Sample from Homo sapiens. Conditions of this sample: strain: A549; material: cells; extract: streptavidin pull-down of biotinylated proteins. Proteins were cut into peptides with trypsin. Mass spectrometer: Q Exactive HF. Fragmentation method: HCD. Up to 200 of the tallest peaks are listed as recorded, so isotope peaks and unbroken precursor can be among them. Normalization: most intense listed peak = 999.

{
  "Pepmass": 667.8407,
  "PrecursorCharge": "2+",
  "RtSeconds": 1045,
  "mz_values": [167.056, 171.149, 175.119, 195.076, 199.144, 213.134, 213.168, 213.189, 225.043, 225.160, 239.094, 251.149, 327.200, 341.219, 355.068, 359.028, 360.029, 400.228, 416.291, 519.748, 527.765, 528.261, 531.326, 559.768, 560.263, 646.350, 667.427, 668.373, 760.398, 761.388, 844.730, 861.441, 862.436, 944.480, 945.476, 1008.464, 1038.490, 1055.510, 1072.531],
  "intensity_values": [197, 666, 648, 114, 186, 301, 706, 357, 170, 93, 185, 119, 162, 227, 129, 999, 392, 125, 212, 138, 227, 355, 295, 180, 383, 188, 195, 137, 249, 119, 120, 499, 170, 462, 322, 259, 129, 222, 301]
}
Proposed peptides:
- VVQM[Oxidation]TNDDIKR	firm
Elemental formula: C54H95N17O20S; Share of listed intensity explained: 46%; Cleavages seen: 8 of 10; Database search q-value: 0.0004; Source protein: Ephrin type-A receptor 2 (EPHA2, P29317); Neutral mass: 1333.667 Da
Explained peaks:
y1 +R	175.119
y3 +IK	416.291
y4 +D	531.326
y5 +D	646.350
y6 +N	760.398
y7 +T	861.441
y8 +M[Oxidation]	1008.464
b2 +VV	199.144
b3 +Q	327.200
y8-CH4SO	944.480
y9-CH4SO	1072.531
y9-H2O++	559.768
y9-NH3++	560.263
a2	171.149
y8-CH4SO 13C	945.476